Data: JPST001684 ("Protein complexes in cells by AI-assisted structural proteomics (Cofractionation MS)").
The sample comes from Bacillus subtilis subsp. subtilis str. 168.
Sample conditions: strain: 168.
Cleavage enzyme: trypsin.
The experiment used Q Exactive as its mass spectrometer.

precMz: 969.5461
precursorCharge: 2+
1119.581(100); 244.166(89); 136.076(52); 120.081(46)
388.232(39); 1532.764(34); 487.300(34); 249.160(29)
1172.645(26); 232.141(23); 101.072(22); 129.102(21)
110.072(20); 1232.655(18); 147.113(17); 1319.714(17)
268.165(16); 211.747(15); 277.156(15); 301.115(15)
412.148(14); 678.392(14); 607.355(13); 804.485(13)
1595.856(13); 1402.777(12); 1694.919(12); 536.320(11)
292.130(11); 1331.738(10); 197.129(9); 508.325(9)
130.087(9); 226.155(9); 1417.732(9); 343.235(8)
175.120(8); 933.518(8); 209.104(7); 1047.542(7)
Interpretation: LTALHAALVN[Ammonia-loss]GGAFLYVPK (confidence 35%)
Observed mass: 1937.078 Da
What each peak is:
147.113  y1
244.166  y2
343.235  y3
1331.738  y13
1402.777  y14
536.320  b5
607.355  b6
678.392  b7
1172.645  b13
1319.714  b14
1595.856  b16
1694.919  b17
129.102  y1-H2O
130.087  y1-NH3
226.155  y2-H2O
197.129  b2-H2O
268.165  b3-H2O
508.325  a5
209.104  int(HA)
249.160  int(LY-CO)
277.156  int(LY)
110.072  imm H
120.081  imm F
136.076  imm Y